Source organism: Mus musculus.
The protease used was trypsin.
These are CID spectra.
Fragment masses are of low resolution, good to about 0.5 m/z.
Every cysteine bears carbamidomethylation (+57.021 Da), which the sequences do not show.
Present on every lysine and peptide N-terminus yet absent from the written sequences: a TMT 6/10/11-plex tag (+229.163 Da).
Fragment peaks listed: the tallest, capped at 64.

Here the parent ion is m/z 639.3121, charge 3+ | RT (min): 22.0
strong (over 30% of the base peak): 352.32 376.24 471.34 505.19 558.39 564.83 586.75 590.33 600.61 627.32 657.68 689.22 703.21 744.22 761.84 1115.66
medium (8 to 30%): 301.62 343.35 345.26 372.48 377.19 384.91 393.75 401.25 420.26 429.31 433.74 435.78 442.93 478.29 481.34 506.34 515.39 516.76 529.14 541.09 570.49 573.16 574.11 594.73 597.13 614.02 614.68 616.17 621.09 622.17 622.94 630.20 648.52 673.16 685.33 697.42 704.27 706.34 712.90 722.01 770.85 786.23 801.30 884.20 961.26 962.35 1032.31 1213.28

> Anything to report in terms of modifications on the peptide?
Yes. To be listed: phosphorylation on T10.

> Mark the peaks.
352.32 (y4++); 376.24 (y1+); 377.19 (y1+ isotope); 401.25 (b7++); 429.31 (y6-H3PO4++); 478.29 (y6++); 481.34 (b8++); 505.19 (y2+ or b3+); 516.76 (b9++); 558.39 (y7++ or b10-H3PO4++); 573.16 (y9-H3PO4++); 586.75 (y8++); 622.17 (y9++); 657.68 (y10++); 673.16 (b5+); 685.33 (y4-H2O+); 697.42 (b12-H2O++ or y11-H2O++); 703.21 (y4+); 704.27 (y4+ isotope); 706.34 (y11++ or b12++); 722.01 (b13-H3PO4++); 744.22 (b6+); 761.84 (b13-H2O++); 770.85 (b13++); 786.23 (y5-H3PO4+); 801.30 (b7+); 884.20 (y5+); 961.26 (b8+); 962.35 (b8+ isotope); 1032.31 (b9+); 1213.28 (b10+)

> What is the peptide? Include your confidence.
- SSTPAAGCAT[+79.9663]PTEK (99%)

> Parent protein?
Glucocorticoid receptor (Nr3c1, P06537), residues 159 to 172.

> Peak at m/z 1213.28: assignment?
What appears at m/z 1213.28 is b10+, namely the first 10 residues (SSTPAAGCAT), charge 1+.

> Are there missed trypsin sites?
None were missed.

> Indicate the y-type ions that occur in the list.
y1, y4, y5, y6, y8, y9 and y10.